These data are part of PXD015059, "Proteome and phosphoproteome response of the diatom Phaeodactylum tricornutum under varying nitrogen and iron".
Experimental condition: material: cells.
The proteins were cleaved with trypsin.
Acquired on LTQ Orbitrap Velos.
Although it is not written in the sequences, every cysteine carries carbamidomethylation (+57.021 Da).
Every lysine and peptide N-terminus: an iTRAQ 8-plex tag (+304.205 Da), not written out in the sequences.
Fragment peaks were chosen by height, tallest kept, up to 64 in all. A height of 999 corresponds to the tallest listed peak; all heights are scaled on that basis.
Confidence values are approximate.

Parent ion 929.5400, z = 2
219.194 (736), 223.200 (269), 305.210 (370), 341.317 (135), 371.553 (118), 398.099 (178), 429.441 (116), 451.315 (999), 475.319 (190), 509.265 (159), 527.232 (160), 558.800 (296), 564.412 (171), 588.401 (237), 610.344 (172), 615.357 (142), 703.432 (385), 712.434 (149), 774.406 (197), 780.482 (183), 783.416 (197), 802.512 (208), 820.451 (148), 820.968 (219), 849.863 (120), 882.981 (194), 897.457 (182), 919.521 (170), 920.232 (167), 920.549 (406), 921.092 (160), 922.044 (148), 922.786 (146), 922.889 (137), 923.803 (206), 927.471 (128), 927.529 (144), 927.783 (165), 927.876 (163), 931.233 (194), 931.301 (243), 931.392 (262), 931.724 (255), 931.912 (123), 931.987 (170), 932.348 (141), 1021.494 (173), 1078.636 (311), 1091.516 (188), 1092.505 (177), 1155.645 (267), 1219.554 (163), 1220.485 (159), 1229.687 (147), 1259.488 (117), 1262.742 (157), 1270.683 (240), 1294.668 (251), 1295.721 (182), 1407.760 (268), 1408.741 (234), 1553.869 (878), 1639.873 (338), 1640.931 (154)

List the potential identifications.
{"GLLDVFESEIK": 0.99}

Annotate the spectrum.
451.315: y1 +K
564.412: y2 +I
780.482: y4 +SE
1155.645: y7 +VFE
1270.683: y8 +D
475.319: b2 +GL
588.401: b3 +L
703.432: b4 +D
802.512: b5 +V
1294.668: b9
1407.760: b10 +I
920.549: precursor-H2O 2+
305.210: whole tag

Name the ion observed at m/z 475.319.
You are looking at b2 at m/z 475.319, which corresponds to the first 2 residues (GL), charge 1+.